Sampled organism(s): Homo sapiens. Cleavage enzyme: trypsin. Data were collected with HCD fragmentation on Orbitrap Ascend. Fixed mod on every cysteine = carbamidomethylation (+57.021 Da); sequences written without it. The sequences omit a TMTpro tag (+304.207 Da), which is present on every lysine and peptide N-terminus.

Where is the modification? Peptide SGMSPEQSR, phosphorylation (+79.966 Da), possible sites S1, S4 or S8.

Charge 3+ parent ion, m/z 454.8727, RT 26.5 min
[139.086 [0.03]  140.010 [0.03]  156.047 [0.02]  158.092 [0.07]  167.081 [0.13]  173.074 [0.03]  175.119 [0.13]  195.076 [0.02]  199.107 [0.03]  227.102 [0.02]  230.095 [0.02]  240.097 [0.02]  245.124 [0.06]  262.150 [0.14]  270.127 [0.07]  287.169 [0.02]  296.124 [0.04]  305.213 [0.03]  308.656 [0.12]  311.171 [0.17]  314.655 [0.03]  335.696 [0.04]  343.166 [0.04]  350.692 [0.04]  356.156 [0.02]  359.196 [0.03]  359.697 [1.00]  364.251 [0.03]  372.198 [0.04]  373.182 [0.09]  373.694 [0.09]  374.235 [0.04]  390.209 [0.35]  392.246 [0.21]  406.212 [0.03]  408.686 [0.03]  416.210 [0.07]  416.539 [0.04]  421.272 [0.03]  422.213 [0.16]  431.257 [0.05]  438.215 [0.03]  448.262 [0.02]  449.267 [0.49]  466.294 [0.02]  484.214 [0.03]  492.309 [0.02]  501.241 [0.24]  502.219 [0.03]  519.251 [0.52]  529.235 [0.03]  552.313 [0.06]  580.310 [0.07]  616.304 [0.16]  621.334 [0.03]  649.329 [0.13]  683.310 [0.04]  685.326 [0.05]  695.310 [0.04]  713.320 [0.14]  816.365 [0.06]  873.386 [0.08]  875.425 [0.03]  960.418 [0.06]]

Judged by b1+ at 392.246, b2+ at 449.267 and b3+ at 580.310, the fit is to S4 and not to S1. S4, not S8, is consistent with y3+ at 390.209, y4+ at 519.251 and y5+ at 616.304. The peptide is SGMS[Phospho]PEQSR, with the modification on S4.

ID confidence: secure
Assigned peaks:
mz,ion
175.119,y1+
262.150,y2+
390.209,y3+
519.251,y4+
616.304,y5+
308.656,y5++
392.246,b1+
449.267,b2+
580.310,b3+
158.092,y1-NH3+
245.124,y2-NH3+
372.198,y3-H2O+
373.182,y3-NH3+
501.241,y4-H2O+
685.326,y6-H3PO4+
343.166,y6-H3PO4++
816.365,y7-H3PO4+
408.686,y7-H3PO4++
873.386,y8-H3PO4+
431.257,b2-H2O+
649.329,b4-H3PO4+
875.425,b6-H3PO4+
364.251,a1+
421.272,a2+
552.313,a3+
422.213,parent-H3PO4+++
199.107,internal PE-CO
227.102,internal PE
305.213,whole tag